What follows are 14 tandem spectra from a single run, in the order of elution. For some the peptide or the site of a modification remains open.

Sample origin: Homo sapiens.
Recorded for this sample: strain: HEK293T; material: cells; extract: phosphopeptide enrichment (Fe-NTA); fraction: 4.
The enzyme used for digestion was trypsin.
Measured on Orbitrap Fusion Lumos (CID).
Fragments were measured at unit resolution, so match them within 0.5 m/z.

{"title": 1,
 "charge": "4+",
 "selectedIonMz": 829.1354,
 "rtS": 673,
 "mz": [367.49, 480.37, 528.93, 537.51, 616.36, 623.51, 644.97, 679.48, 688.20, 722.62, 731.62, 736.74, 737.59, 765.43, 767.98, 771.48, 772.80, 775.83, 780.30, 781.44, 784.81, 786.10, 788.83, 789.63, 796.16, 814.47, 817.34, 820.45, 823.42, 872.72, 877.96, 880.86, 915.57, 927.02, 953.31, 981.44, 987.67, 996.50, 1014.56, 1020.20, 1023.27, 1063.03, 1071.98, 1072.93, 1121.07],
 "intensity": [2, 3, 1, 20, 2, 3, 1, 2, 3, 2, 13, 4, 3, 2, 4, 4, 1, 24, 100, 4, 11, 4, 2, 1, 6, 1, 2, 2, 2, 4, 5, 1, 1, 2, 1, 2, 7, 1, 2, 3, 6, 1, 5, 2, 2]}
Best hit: (+229.16)-ENQSEGK(+229.16)GS(+79.97)DS(+79.97)DSEGDNPEK(+229.16)K(+229.16) (90%); or (+229.16)-ENQSEGK(+229.16)GS(+79.97)DSDS(+79.97)EGDNPEK(+229.16)K(+229.16) (5%)
Fragment annotation under the best match: 480.37 y4²⁺, 537.51 y5²⁺, 623.51 y7²⁺, 731.62 y9²⁺, 788.83 y10²⁺, 817.34 b5, 786.10 b10²⁺, 927.02 b12²⁺, 1121.07 b16²⁺, 679.48 b9-H3PO4²⁺, 736.74 b10-H3PO4²⁺, 820.45 b11-H3PO4²⁺, 877.96 b12-H3PO4²⁺, 1071.98 b16-H3PO4²⁺, 780.30 y10-H2O²⁺ or y10-NH3²⁺

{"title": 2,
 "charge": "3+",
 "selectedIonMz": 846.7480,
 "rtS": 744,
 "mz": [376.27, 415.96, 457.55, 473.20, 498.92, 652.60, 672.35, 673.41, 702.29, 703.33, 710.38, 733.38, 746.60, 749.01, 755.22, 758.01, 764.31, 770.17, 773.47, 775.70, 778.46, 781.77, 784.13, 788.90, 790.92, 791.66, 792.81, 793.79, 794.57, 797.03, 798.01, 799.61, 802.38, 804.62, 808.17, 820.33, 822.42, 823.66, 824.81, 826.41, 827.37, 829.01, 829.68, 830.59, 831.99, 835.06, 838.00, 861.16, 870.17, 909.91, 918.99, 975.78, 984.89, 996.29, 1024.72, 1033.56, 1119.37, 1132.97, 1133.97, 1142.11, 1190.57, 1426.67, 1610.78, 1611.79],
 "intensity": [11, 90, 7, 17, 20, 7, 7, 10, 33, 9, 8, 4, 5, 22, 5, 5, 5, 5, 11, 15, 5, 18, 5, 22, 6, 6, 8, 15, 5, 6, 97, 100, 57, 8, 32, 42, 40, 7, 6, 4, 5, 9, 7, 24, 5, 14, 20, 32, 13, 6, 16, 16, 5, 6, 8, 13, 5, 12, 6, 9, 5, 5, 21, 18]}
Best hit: (+229.16)-GADNDGSGSESGYTT(+79.97)PK(+229.16)K(+229.16) (80%); or (+229.16)-GADNDGSGSES(+79.97)GYTTPK(+229.16)K(+229.16) (10%); or (+229.16)-GADNDGSGSESGYT(+79.97)TPK(+229.16)K(+229.16) (5%)
Fragment annotation under the best match: 376.27 y1, 733.38 y2, 830.59 y3, 415.96 y3²⁺, 710.38 y8²⁺, 918.99 y13²⁺, 1033.56 y15²⁺, 473.20 b3, 702.29 b5, 1119.37 b10, 1426.67 b13, 764.31 b14²⁺, 457.55 y4-H3PO4²⁺, 798.01 y11-H3PO4²⁺, 838.00 y11-H2O²⁺, 870.17 y13-H3PO4²⁺, 909.91 y13-H2O²⁺, 755.22 b14-H2O²⁺, 1610.78 b15-H3PO4, 703.33 b5 iso1, 1611.79 b15-H3PO4 iso1

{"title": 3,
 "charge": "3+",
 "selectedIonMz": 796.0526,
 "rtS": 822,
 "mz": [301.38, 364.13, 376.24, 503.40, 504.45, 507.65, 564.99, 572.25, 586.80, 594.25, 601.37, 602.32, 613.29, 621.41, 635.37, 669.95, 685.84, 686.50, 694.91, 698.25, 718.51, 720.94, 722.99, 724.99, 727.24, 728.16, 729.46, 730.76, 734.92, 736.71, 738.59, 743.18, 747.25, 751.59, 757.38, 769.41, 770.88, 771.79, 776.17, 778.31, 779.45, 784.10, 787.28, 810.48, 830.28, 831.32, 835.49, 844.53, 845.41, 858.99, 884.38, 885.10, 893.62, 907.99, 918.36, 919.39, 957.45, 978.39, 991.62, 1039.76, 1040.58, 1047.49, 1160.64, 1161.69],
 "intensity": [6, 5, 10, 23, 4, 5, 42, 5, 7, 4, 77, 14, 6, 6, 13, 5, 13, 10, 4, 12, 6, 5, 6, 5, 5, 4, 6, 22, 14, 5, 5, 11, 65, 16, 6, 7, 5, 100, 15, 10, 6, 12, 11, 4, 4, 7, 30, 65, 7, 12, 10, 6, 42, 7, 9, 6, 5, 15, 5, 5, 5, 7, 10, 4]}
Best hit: (+229.16)-SRPTSEGS(+79.97)DIESTEPQK(+229.16) (60%); or (+229.16)-SRPTS(+79.97)EGSDIESTEPQK(+229.16) (25%); or (+229.16)-SRPT(+79.97)SEGSDIESTEPQK(+229.16) (10%); or (+229.16)-S(+79.97)RPTSEGSDIESTEPQK(+229.16) (5%)
Fragment annotation under the best match: 376.24 y1, 601.37 y3, 918.36 y6, 1047.49 y7, 1160.64 y8, 734.92 b11²⁺, 778.31 b12²⁺, 893.62 b14²⁺, 564.99 b9-H3PO4²⁺, 621.41 b10-H3PO4²⁺, 685.84 b11-H3PO4²⁺, 729.46 b12-H3PO4²⁺, 844.53 b14-H3PO4²⁺, 884.38 b14-H2O²⁺, 602.32 y3 iso1, 919.39 y6 iso1, 1161.69 y8 iso1

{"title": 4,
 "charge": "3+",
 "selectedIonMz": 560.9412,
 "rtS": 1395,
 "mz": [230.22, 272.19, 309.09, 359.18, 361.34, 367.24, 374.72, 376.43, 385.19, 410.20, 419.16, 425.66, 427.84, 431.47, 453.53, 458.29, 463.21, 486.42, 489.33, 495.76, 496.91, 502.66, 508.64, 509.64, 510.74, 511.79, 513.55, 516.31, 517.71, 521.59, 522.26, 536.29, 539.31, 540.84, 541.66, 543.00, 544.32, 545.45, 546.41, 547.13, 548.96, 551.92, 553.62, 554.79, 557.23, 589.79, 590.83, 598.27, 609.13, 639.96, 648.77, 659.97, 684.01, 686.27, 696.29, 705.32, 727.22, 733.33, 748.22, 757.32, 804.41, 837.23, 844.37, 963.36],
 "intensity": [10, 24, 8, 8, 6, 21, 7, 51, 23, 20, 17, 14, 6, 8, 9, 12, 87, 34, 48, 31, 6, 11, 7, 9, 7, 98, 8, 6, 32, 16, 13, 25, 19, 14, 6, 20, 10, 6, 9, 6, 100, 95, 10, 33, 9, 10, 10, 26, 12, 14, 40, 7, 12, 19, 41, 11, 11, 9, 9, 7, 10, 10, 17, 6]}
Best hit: (+229.16)-GS(+79.97)PNTASAEATLPR (90%); or (+229.16)-GSPNT(+79.97)ASAEATLPR (5%)
Fragment annotation under the best match: 272.19 y2, 385.19 y3, 486.42 y4, 557.23 y5, 686.27 y6, 757.32 y7, 844.37 y8, 458.29 y9²⁺, 508.64 y10²⁺, 837.23 b6, 598.27 b10²⁺, 648.77 b11²⁺, 367.24 y3-H2O, 539.31 y5-H2O, 748.22 b5-H2O, 489.33 b8-H2O²⁺, 639.96 b11-H2O²⁺, 696.29 b12-H2O²⁺, 705.32 b12²⁺ or b13-H3PO4²⁺, 554.79 precursor-H2O³⁺

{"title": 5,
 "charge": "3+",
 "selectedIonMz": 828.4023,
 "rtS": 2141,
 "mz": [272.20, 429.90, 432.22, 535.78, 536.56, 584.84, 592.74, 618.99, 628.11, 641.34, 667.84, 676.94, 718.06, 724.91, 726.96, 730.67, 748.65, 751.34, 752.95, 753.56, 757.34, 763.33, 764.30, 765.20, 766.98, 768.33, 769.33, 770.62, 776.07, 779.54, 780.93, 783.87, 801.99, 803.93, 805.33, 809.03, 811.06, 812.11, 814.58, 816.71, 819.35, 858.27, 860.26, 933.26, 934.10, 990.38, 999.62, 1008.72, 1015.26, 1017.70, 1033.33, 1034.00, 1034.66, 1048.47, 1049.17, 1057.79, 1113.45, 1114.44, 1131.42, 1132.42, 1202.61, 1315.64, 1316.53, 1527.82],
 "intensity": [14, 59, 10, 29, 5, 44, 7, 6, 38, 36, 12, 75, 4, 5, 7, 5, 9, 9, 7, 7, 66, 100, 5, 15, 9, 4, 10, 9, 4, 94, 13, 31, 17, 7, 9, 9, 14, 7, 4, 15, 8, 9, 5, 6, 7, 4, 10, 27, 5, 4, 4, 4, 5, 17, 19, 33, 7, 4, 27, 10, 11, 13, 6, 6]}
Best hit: (+229.16)-SDK(+229.16)S(+79.97)PDLAPTPAPQST(+79.97)PR (80%); or (+229.16)-SDK(+229.16)S(+79.97)PDLAPTPAPQS(+79.97)TPR (10%)
Fragment annotation under the best match: 272.20 y2, 765.20 y6, 933.26 y8, 1131.42 y10, 1202.61 y11, 1315.64 y12, 1527.82 y14, 432.22 b2, 584.84 b6²⁺, 641.34 b7²⁺, 819.35 y7-NH3, 1113.45 y10-H2O, 858.27 b4-H3PO4, 429.90 b4-H3PO4²⁺, 535.78 b6-H3PO4²⁺, 628.11 b8-H3PO4²⁺, 726.96 b10-H3PO4²⁺, 766.98 b10-H2O²⁺, 811.06 b12-H3PO4²⁺, 1057.79 b16-H3PO4²⁺, 1114.44 y10-H2O iso1, 1132.42 y10 iso1, 1316.53 y12 iso1

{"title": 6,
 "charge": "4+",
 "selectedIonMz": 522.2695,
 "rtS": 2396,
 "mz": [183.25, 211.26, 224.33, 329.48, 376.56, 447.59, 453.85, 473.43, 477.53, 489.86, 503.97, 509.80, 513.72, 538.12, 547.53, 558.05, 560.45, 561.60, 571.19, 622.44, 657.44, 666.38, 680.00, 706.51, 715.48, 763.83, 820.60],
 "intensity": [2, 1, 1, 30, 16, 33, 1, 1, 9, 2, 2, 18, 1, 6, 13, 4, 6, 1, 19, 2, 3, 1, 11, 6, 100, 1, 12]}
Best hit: (+229.16)-ETPHS(+79.97)PGVEDAPIAK(+229.16) (75%); or (+229.16)-ET(+79.97)PHSPGVEDAPIAK(+229.16) (20%)
Fragment annotation under the best match: 376.56 y1, 447.59 y2, 560.45 y3, 657.44 y4, 329.48 y4²⁺, 558.05 b8²⁺, 680.00 b10²⁺, 715.48 b11²⁺, 820.60 b13²⁺, 706.51 b11-H2O²⁺, 561.60 y3 iso1

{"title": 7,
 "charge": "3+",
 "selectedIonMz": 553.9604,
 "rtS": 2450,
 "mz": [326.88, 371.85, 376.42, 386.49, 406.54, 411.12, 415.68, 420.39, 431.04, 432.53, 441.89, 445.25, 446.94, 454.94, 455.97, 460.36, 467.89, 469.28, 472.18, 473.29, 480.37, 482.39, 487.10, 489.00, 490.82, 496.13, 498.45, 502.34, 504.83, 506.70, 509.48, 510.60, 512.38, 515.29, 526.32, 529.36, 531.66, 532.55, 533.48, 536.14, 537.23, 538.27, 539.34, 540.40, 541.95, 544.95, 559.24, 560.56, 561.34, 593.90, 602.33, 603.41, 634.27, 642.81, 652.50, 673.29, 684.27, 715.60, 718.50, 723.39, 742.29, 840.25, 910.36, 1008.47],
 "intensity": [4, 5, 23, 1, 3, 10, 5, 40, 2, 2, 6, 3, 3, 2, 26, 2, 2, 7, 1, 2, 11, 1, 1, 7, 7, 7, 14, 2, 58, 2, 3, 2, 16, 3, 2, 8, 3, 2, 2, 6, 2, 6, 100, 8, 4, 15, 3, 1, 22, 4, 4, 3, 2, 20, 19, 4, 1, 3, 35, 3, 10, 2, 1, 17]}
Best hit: (+229.16)-ETVNS(+79.97)PAIYK(+229.16) (99%)
Fragment annotation: 376.42 y1, 539.34 y2, 652.50 y3, 326.88 y3²⁺, 723.39 y4, 411.12 y5²⁺, 559.24 b3, 673.29 b4, 469.28 b6²⁺, 1008.47 b7, 504.83 b7²⁺, 561.34 b8²⁺, 445.25 y6-H3PO4²⁺, 602.33 y9-H3PO4²⁺, 742.29 b5-H3PO4, 371.85 b5-H3PO4²⁺, 420.39 b6-H3PO4²⁺, 455.97 b7-H3PO4²⁺, 512.38 b8-H3PO4²⁺, 593.90 b9-H3PO4²⁺, 540.40 y2 iso1

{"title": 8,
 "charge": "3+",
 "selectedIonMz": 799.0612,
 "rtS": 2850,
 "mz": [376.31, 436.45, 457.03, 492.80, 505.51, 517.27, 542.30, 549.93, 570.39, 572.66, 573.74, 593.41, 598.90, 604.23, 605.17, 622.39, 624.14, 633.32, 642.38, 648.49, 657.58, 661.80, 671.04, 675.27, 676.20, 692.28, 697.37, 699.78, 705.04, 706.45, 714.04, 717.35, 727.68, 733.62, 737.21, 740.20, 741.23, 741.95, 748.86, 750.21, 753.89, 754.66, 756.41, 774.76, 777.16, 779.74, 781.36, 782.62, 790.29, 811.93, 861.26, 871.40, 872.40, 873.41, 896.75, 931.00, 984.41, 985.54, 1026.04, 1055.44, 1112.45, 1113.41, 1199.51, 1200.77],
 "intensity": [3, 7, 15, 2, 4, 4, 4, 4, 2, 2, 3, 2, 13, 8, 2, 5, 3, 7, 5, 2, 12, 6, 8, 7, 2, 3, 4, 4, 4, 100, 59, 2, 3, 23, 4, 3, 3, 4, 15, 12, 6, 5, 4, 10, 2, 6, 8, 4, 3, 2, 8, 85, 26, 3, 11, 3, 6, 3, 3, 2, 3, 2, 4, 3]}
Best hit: (+229.16)-SS(+79.97)RGQEEISGALPVASPASSR (50%); or (+229.16)-S(+79.97)SRGQEEISGALPVASPASSR (45%)
Fragment annotation under the best match: 517.27 y5, 604.23 y6, 675.27 y7, 871.40 y9, 984.41 y10, 492.80 y10²⁺, 1112.45 y12, 1199.51 y13, 598.90 b8²⁺, 706.45 b11²⁺, 896.75 b15²⁺, 549.93 b8-H3PO4²⁺, 593.41 b9-H3PO4²⁺, 657.58 b11-H3PO4²⁺, 714.04 b12-H3PO4²⁺, 811.93 b14-H3PO4²⁺, 605.17 y6 iso1, 676.20 y7 iso1, 872.40 y9 iso1, 1113.41 y12 iso1

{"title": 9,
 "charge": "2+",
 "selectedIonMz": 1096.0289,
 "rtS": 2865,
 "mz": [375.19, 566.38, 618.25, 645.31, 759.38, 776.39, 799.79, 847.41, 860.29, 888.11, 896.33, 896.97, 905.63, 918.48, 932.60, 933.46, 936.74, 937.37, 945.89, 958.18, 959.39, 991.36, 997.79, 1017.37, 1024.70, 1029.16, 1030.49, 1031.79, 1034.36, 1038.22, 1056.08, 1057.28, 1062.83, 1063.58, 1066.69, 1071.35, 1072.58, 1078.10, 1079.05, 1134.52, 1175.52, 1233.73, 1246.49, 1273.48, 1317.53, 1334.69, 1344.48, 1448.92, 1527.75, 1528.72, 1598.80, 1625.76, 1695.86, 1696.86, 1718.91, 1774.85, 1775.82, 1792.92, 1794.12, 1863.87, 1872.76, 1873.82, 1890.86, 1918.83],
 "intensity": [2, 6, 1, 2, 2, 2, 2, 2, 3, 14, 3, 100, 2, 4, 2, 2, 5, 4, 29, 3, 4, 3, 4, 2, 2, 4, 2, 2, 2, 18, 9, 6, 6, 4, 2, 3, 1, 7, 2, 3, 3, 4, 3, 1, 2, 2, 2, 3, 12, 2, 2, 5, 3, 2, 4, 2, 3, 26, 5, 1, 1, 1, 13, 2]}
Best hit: (+229.16)-APPAPLAASEVTNSNS(+79.97)AER (55%); or (+229.16)-APPAPLAASEVTNS(+79.97)NSAER (45%)
Fragment annotation under the best match: 375.19 y3, 1625.76 y15, 1890.86 y18, 945.89 y18²⁺, 566.38 b4, 776.39 b6, 847.41 b7, 918.48 b8, 1134.52 b10, 1233.73 b11, 1334.69 b12, 1448.92 b13, 645.31 y6-H3PO4, 759.38 y7-H3PO4, 860.29 y8-H3PO4, 959.39 y9-H3PO4, 1175.52 y11-H3PO4, 1246.49 y12-H3PO4, 1317.53 y13-H3PO4, 1527.75 y15-H3PO4, 1598.80 y16-H3PO4, 1695.86 y17-H3PO4, 1775.82 y17-H2O, 1792.92 y18-H3PO4, 896.97 y18-H3PO4²⁺, 1718.91 b16-H3PO4, 1918.83 b18-H3PO4

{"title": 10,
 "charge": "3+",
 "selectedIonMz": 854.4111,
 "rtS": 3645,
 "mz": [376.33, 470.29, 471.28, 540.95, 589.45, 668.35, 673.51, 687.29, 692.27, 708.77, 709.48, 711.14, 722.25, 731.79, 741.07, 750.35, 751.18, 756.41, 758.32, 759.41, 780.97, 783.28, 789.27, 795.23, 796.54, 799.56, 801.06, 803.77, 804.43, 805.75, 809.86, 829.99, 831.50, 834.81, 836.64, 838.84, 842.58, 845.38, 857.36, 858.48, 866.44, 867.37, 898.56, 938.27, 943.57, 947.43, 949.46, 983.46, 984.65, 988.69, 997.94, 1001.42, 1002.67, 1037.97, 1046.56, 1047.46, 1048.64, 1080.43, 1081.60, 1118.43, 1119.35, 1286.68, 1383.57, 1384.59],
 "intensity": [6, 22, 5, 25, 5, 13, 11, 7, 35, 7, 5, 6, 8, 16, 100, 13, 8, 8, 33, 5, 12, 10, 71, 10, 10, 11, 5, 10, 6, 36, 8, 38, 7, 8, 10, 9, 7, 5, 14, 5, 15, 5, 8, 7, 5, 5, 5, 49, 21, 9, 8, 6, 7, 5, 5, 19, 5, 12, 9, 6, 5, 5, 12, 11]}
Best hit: (+229.16)-GSLAEAVGS(+79.97)PPPAAT(+79.97)PTPTPPTR (80%); or (+229.16)-GSLAEAVGS(+79.97)PPPAATPT(+79.97)PTPPTR (15%)
Fragment annotation under the best match: 470.29 y4, 668.35 y6, 866.44 y8, 1047.46 y9, 1118.43 y10, 1286.68 y12, 1383.57 y13, 692.27 y13²⁺, 741.07 y14²⁺, 1002.67 y19²⁺, 687.29 b5, 857.36 b7, 722.25 b13²⁺, 949.46 y9-H3PO4, 731.79 y14-H2O²⁺, 803.77 y16-H3PO4²⁺, 983.46 b9-H3PO4, 589.45 b11-H3PO4²⁺, 673.51 b13-H3PO4²⁺, 708.77 b14-H3PO4²⁺, 799.56 b15-H3PO4²⁺, 898.56 b17-H3PO4²⁺, 997.94 b19-H3PO4²⁺, 758.32 b6 or b14²⁺, 471.28 y4 iso1, 858.48 b7 iso1, 867.37 y8 iso1, 984.65 b9-H3PO4 iso1, 1048.64 y9 iso1, 1119.35 y10 iso1, 1384.59 y13 iso1

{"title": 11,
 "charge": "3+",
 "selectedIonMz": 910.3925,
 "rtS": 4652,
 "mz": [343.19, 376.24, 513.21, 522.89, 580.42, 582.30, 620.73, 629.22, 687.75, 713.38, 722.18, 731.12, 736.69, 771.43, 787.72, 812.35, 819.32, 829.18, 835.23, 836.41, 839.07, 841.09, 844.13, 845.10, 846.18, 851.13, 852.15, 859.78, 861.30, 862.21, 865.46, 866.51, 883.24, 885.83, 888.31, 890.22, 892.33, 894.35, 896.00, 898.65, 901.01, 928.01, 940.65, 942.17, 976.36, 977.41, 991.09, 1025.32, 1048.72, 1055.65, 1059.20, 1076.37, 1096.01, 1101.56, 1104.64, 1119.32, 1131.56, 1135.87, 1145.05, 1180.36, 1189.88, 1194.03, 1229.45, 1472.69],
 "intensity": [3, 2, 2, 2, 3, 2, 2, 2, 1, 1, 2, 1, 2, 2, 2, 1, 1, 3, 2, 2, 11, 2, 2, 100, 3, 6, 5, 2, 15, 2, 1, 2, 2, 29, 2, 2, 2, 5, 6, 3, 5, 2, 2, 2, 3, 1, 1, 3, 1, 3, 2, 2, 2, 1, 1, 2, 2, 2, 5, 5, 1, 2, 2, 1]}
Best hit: (+229.16)-S(+79.97)K(+229.16)GESDDFHMDFDS(+79.97)AVAPR (75%); or (+229.16)-SK(+229.16)GES(+79.97)DDFHMDFDS(+79.97)AVAPR (20%)
Fragment annotation under the best match: 343.19 y3, 629.22 b7²⁺, 894.35 b11²⁺, 1025.32 b13²⁺, 582.30 y6-H3PO4, 580.42 b7-H3PO4²⁺, 845.10 b11-H3PO4²⁺, 976.36 b13-H3PO4²⁺, 1145.05 b16-H3PO4²⁺, 1180.36 b17-H3PO4²⁺, 885.83 b11-NH3²⁺ or b11-H2O²⁺

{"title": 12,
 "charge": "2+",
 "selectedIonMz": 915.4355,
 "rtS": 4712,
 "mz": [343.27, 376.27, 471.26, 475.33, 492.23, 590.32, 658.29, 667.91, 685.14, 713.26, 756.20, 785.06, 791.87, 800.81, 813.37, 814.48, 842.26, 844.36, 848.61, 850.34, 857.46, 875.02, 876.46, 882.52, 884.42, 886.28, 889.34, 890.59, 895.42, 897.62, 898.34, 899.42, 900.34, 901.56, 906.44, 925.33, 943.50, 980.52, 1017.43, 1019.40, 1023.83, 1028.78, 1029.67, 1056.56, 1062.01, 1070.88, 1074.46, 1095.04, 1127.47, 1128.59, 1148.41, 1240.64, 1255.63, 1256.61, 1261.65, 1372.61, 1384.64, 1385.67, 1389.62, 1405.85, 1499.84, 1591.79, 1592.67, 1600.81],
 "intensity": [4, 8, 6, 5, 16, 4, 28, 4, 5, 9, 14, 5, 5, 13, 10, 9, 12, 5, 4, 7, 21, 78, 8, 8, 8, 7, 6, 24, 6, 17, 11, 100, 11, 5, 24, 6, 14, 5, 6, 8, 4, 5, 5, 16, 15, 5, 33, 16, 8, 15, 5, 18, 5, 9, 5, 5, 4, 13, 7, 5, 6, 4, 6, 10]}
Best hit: (+229.16)-LQLEETMPS(+79.97)PYGR (99%)
Fragment annotation: 492.23 y4, 756.20 y6, 343.27 b1, 471.26 b2, 713.26 b4, 842.26 b5, 943.50 b6, 1074.46 b7, 658.29 y6-H3PO4, 1019.40 y9-H3PO4, 1148.41 y10-H3PO4, 1261.65 y11-H3PO4, 1389.62 y12-H3PO4, 925.33 b6-H2O, 1056.56 b7-H2O, 1240.64 b9-H3PO4, 906.44 precursor-H2O²⁺

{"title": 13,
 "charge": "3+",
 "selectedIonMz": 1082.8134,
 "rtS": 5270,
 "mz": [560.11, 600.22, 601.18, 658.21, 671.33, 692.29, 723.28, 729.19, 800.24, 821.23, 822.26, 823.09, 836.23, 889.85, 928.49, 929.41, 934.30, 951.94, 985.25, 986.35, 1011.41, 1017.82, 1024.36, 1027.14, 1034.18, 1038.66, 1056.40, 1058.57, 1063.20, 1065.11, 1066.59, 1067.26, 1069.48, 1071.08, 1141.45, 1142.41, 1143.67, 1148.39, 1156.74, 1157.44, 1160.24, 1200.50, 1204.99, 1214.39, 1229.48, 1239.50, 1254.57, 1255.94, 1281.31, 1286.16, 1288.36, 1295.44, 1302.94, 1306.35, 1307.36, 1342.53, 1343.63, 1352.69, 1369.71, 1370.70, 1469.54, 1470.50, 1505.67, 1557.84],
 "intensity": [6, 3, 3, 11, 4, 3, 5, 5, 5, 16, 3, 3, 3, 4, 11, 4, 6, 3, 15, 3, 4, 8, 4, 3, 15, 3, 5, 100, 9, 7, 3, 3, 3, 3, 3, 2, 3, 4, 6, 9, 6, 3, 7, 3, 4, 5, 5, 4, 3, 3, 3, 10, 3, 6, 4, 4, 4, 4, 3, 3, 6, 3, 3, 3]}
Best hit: (+229.16)-AALDEAQGVGLDSTGYYDQEIYGGSDS(+79.97)R (50%); or (+229.16)-AALDEAQGVGLDSTGYYDQEIYGGS(+79.97)DSR (50%)
Fragment annotation under the best match: 658.21 y6, 821.23 y7, 934.30 y8, 1063.20 y9, 1306.35 y11, 1469.54 y12, 600.22 b4, 729.19 b5, 800.24 b6, 928.49 b7, 985.25 b8, 1141.45 b10, 1254.57 b11, 1369.71 b12, 1557.84 b14, 1157.44 b20²⁺, 1295.44 b22²⁺, 560.11 y6-H3PO4, 723.28 y7-H3PO4, 1288.36 y11-H2O, 822.26 y7 iso1, 929.41 b7 iso1, 986.35 b8 iso1, 1142.41 b10 iso1, 1307.36 y11 iso1, 1370.70 b12 iso1, 1470.50 y12 iso1

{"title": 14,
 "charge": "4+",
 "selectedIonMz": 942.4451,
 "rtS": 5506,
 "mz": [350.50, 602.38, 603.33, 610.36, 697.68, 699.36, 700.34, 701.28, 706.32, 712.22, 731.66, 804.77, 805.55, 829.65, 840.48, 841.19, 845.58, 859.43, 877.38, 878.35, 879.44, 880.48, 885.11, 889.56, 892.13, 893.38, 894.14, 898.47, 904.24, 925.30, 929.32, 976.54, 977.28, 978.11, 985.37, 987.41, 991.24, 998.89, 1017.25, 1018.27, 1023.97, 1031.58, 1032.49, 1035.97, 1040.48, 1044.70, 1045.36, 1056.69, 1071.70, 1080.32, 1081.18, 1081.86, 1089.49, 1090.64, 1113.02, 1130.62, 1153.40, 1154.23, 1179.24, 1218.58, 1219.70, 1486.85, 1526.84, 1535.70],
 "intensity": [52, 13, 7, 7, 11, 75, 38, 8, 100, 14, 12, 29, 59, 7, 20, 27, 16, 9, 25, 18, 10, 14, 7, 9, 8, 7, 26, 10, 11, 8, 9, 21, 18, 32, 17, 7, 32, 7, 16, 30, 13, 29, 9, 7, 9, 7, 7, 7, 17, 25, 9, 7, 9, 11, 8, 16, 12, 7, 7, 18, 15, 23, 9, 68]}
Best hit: (+229.16)-ASQFTIVLEDEGSQGT(+79.97)DAPTPGNAENEPPEK(+229.16) (45%); or (+229.16)-ASQFTIVLEDEGS(+79.97)QGTDAPTPGNAENEPPEK(+229.16) (30%); or (+229.16)-ASQFTIVLEDEGSQGTDAPT(+79.97)PGNAENEPPEK(+229.16) (15%)
Fragment annotation under the best match: 602.38 y3, 699.36 y4, 350.50 y4²⁺, 706.32 y11²⁺, 804.77 y13²⁺, 840.48 y14²⁺, 1017.25 y17²⁺, 1153.40 y20²⁺, 877.38 b6, 976.54 b7, 1089.49 b8, 1218.58 b9, 987.41 b16²⁺, 1044.70 b17²⁺, 1080.32 b18²⁺, 859.43 b6-H2O, 978.11 b16-H2O²⁺, 603.33 y3 iso1, 700.34 y4 iso1, 1219.70 b9 iso1